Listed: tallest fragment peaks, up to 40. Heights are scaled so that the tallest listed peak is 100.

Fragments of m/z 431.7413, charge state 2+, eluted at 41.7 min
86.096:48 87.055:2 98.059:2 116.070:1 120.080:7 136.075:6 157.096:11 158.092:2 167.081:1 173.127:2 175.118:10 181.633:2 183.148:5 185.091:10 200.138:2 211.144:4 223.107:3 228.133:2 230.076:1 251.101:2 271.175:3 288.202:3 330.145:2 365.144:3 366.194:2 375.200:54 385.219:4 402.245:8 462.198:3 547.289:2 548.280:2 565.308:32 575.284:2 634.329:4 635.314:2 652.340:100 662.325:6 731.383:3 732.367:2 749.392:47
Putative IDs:
* IPSYNLR	99%
Modifications: none
Chemical formula: C39H63N11O11
Calculated monoisotopic mass: 861.4709 Da
Mass error: -3.2 ppm
Intensity explained: 94%
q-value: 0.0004
Source protein: Omega-6 fatty acid desaturase, chloroplastic (FAD6, P46312)
Residues: 376-382
Taxon: Arabidopsis thaliana
Precursor neutral mass: 861.468 Da
Annotated peaks: 175.12 [y1], 288.20 [y2], 402.25 [y3], 565.31 [y4], 652.34 [y5], 749.39 [y6], 375.20 [y6 2+], 211.14 [b2], 575.28 [b5], 158.09 [y1-NH3], 271.18 [y2-NH3], 385.22 [y3-NH3], 548.28 [y4-NH3], 634.33 [y5-H2O], 635.31 [y5-NH3], 731.38 [y6-H2O], 732.37 [y6-NH3], 366.19 [y6-H2O 2+], 183.15 [a2], 547.29 [a5], 157.10 [internal PS-CO], 167.08 [internal PS-H2O], 185.09 [internal PS], 200.14 [internal NL-CO], 223.11 [internal SY-CO], 228.13 [internal NL], 251.10 [internal SY], 365.14 [internal SYN], 462.20 [internal PSYN], 86.10 [L/I immonium], 87.06 [N immonium], 136.08 [Y immonium]

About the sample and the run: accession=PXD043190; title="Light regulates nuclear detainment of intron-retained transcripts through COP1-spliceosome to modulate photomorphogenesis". The sample material stems from Arabidopsis thaliana. Sample details: genotype: DCS2 overexpression (YFP tag); treatment: immunoprecipitation bait DCS2 (YFP tag). Proteins were cut into peptides with trypsin. Fragment spectra were generated by HCD and measured on Orbitrap Fusion.